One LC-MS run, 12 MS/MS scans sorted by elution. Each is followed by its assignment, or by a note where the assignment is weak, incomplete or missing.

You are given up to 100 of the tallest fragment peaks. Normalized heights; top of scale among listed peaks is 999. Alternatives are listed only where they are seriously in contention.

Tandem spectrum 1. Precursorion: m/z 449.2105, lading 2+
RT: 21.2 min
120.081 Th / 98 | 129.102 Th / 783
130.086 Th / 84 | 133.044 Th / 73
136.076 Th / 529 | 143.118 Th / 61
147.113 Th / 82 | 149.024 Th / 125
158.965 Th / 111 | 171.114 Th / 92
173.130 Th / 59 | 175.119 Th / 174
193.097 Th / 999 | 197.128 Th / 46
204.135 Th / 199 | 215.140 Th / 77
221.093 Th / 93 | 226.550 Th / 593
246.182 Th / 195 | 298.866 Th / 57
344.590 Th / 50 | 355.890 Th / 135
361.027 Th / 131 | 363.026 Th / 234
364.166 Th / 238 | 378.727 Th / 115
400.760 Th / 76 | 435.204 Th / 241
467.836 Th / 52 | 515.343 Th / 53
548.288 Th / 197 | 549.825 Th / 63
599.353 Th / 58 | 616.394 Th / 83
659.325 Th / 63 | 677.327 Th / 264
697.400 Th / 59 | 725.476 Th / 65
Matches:
1. GYELAC(cam)GK [almost certain, 99%]
Modified residues: carbamidomethylation on C6
Matched intensity: 57%
Neutral mass: 896.406 Da
Peak annotations:
ion	m/z
a2	193.10
y1-H2O	129.10
imm Y	136.08
y6	677.33
y4	435.20
y3	364.17
y2	204.14
y5	548.29
b2	221.09
y1-NH3	130.09
y1	147.11
imm C(cam)	133.04
y6-H2O	659.33

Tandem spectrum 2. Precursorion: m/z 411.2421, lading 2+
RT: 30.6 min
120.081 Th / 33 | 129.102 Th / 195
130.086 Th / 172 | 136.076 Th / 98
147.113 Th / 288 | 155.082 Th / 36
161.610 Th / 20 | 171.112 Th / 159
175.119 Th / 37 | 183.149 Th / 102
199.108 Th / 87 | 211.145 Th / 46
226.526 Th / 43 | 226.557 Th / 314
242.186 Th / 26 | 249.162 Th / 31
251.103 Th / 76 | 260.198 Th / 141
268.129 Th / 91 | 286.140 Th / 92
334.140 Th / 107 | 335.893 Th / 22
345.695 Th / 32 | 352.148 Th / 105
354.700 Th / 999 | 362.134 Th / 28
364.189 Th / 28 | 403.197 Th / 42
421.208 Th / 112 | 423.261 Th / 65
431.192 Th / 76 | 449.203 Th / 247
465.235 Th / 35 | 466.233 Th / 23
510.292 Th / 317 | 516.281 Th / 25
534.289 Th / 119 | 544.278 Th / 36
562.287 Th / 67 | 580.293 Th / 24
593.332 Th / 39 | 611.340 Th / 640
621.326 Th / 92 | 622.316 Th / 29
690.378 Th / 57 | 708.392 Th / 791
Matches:
1. IPTSYLK [almost certain, 99%]
Modified residues: none
Matched intensity: 84%
Neutral mass: 820.470 Da
Peak annotations:
ion	m/z
y6²⁺	354.70
y6	708.39
y5	611.34
y4	510.29
y1	147.11
int. PTSY	449.20
y1-H2O	129.10
y1-NH3	130.09
int. PT-CO	171.11
y2	260.20
a5	534.29
int. TSY-H2O	334.14
int. TSY	352.15
a2	183.15
imm Y	136.08
int. PTS	286.14
int. PTS-H2O	268.13
int. PT	199.11
int. SY	251.10
b5	562.29
y3	423.26
y6-H2O	690.38
b2	211.15
y5-H2O	593.33
b5-H2O	544.28
int. TSYL	465.24
y6-H2O²⁺	345.70
int. SYL	364.19
y2-H2O	242.19

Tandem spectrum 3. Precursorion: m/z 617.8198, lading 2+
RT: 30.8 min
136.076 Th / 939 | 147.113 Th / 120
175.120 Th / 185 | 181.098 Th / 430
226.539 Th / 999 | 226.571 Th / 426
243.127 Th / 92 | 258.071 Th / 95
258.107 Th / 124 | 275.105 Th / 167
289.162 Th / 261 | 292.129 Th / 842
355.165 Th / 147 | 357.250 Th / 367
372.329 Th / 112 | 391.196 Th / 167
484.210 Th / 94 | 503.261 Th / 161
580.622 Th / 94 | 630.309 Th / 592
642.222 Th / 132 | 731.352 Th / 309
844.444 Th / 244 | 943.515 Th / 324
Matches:
1. YQVLTPEQEK [almost certain, 99%]
Modified residues: none
Matched intensity: 52%
Neutral mass: 1233.625 Da
Peak annotations:
ion	m/z
imm Y	136.08
b2	292.13
y5	630.31
y8	943.52
y6	731.35
y7	844.44
b3	391.20
b2-NH3	275.11
int. EQ	258.11
y1	147.11

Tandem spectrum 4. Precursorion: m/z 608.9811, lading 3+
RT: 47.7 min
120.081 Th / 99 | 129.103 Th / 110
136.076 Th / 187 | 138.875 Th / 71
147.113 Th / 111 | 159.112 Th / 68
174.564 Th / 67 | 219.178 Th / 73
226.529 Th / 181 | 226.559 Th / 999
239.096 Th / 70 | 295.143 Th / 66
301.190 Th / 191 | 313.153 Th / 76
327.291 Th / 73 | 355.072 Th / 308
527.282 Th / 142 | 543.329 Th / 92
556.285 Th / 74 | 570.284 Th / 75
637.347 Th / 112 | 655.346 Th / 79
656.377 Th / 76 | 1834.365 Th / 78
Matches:
1. ALFHSVPAPNTYPEPGK [highly likely, 90%]
Modified residues: none
Matched intensity: 34%
Neutral mass: 1823.921 Da
Peak annotations:
ion	m/z
y3	301.19
imm Y	136.08
y5	527.28
b6-H2O	637.35
y1	147.11
y1-H2O	129.10
imm F	120.08
b6	655.35
int. PNT	313.15
b5	556.29

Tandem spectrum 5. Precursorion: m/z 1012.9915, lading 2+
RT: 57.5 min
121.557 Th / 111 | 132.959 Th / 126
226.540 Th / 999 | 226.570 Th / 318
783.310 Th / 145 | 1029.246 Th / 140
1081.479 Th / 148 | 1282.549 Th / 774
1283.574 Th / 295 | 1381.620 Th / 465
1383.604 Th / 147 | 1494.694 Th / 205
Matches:
1. AITSSALVNSGQIC(cam)MSTER [highly likely, 90%]
Modified residues: carbamidomethylation on C14
Matched intensity: 45%
Neutral mass: 2023.968 Da
Peak annotations:
ion	m/z
y11	1282.55
y12	1381.62
y13	1494.69
y9	1081.48
y6	783.31

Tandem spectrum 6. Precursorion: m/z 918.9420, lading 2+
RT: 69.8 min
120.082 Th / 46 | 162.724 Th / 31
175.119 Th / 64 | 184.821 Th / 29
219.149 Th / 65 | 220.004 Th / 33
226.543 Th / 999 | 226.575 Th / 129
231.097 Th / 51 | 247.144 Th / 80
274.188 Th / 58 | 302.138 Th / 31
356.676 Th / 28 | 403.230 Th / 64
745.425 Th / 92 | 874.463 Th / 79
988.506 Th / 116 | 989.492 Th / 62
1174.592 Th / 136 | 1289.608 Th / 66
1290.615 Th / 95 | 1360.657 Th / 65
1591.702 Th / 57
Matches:
1. VFTEADWNEGSVVEVR [almost certain, 99%]
Modified residues: none
Matched intensity: 41%
Neutral mass: 1835.869 Da
Peak annotations:
ion	m/z
y10	1174.59
y9	988.51
y11 isotope	1290.62
y7	745.43
b2	247.14
y8	874.46
y11	1289.61
a2	219.15
y12	1360.66
y1	175.12
y3	403.23
y2	274.19
imm F	120.08

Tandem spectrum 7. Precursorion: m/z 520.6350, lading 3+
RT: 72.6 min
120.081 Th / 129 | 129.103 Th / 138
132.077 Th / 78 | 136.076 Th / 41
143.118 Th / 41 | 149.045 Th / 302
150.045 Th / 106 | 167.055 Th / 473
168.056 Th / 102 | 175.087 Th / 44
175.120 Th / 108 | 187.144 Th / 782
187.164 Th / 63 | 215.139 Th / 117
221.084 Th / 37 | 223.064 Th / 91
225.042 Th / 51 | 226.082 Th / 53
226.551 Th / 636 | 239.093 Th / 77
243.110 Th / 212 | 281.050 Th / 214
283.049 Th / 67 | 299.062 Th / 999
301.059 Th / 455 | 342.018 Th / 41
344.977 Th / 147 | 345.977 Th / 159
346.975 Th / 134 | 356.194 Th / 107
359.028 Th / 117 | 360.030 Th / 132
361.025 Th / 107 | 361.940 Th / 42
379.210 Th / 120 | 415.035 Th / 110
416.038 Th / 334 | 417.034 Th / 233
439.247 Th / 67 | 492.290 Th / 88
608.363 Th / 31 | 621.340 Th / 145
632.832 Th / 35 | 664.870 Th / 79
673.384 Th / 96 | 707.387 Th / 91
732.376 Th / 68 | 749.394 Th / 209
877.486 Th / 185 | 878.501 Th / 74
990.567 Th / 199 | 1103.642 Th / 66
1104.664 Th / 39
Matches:
1. TLNQLLKQELGFR [almost certain, 99%]
Modified residues: none
Matched intensity: 30%
Neutral mass: 1558.883 Da
Peak annotations:
ion	m/z
a2	187.14
y6	749.39
y8	990.57
y7	877.49
y5	621.34
imm F	120.08
y3	379.21
b2	215.14
y1	175.12
int. LNQ	356.19
y11²⁺	673.38
y4	492.29
y11-NH3²⁺	664.87
y6-NH3	732.38
y7²⁺	439.25
y9	1103.64

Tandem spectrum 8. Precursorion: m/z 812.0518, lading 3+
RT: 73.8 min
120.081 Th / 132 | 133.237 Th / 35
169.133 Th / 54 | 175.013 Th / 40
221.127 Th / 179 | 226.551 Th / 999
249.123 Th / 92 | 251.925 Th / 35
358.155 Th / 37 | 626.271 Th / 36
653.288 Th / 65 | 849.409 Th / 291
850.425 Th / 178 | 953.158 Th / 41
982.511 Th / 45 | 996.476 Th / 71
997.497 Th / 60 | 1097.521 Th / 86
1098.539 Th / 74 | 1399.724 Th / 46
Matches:
1. TFTTVEDNQTTVTFPVYEGER [highly likely, 90%]
Modified residues: none
Matched intensity: 35%
Neutral mass: 2433.134 Da
Peak annotations:
ion	m/z
y7	849.41
a2	221.13
imm F	120.08
b2	249.12
y9	1097.52
y8	996.48
y5	653.29

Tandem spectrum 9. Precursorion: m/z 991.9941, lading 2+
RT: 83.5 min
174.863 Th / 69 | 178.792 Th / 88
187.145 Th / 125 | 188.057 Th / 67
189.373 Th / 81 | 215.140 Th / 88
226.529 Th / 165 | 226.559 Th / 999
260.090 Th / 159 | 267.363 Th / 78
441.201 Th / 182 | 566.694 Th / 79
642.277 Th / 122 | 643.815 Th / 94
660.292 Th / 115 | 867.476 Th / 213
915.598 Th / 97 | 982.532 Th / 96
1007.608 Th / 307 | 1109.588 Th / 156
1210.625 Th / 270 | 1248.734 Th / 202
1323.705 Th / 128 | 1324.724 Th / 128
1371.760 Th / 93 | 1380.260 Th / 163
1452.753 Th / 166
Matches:
1. SGDLSAEITQNPYTIAFR [highly likely, 90%]
Modified residues: none
Matched intensity: 29%
Neutral mass: 1981.974 Da
Peak annotations:
ion	m/z
y10	1210.63
y7	867.48
y12	1452.75
b3	260.09
y9	1109.59
y11	1323.71
b7-H2O	642.28
b7	660.29

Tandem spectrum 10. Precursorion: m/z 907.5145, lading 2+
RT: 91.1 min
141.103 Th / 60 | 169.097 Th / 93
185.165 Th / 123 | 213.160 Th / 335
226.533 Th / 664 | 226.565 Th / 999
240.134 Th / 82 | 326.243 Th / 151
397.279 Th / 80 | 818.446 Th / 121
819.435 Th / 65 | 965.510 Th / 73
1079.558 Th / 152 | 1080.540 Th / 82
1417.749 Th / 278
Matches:
1. IVLAPAAVNFGPELQFK [highly likely, 90%]
Modified residues: none
Matched intensity: 42%
Neutral mass: 1813.014 Da
Peak annotations:
ion	m/z
b2	213.16
y13	1417.75
y9	1079.56
b3	326.24
a2	185.17
y7	818.45
int. APA	240.13
b4	397.28
y8	965.51

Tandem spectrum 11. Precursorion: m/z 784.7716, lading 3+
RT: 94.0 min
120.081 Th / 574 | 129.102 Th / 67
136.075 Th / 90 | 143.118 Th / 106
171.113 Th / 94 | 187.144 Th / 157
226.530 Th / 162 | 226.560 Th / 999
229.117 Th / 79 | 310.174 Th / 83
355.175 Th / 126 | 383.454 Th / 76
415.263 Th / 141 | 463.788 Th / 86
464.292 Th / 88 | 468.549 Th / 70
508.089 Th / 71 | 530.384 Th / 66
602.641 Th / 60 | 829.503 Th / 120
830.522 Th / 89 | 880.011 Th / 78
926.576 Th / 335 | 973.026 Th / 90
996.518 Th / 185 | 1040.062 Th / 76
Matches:
1. GLFPAWIKPADTEPPPLLVYK [about even, 60%]
Neutral mass: 2351.293 Da
Peak annotations:
ion	m/z
imm F	120.08
y8	926.58
y7²⁺	415.26
int. PAW	355.18
y7	829.50
a2	143.12
b2	171.11
imm Y	136.08
y8²⁺ isotope	464.29
y8²⁺	463.79
y2	310.17
y1-H2O	129.10

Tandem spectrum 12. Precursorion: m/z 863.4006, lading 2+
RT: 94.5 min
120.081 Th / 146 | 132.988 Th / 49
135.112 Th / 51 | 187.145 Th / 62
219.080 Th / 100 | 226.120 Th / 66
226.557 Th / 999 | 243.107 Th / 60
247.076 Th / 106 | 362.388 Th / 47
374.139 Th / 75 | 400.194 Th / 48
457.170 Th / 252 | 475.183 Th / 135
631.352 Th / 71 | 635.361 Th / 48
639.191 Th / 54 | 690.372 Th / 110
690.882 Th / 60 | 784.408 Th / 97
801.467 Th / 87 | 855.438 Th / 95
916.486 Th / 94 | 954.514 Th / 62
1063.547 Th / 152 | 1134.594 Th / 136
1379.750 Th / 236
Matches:
1. DMMDVAFDGIQIGSAR [highly likely, 90%]
Modified residues: none
Matched intensity: 26%
Neutral mass: 1724.787 Da
Peak annotations:
ion	m/z
y10	1063.55
imm F	120.08
y11	1134.59
b2	247.08
a2	219.08
y9	916.49
y8	801.47
y6	631.35

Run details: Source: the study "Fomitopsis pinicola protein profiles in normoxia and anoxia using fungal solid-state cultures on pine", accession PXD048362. Sample: Fomitopsis pinicola. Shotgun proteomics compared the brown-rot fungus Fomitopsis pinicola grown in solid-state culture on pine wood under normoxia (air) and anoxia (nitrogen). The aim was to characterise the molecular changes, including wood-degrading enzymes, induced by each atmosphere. Protein digestion was performed with trypsin. Instrument for these spectra: Orbitrap Exploris 480.